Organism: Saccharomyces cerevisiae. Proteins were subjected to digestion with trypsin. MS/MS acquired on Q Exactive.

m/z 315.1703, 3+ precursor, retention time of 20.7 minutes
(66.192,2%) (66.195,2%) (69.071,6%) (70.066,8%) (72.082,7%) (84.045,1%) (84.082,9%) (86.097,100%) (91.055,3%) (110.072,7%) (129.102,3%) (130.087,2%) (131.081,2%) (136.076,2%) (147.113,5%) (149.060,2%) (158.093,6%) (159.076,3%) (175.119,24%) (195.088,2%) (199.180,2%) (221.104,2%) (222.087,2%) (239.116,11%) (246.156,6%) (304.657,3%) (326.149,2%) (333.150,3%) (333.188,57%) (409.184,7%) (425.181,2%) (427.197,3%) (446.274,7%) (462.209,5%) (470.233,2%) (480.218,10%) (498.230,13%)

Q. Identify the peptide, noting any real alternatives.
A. THSTAISAR
Certainty: confident

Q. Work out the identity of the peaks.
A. 86.097 (L/I immonium); 110.072 (H immonium); 131.081 (internal-SA-CO); 158.093 (y1-NH3); 159.076 (internal-SA); 175.119 (y1); 221.104 (b2-H2O); 239.116 (b2); 246.156 (y2); 326.149 (b3); 333.188 (y3); 409.184 (b4-H2O); 427.197 (b4); 446.274 (y4); 480.218 (b5-H2O); 498.230 (b5)

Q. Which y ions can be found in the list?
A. y1, y2, y3 and y4.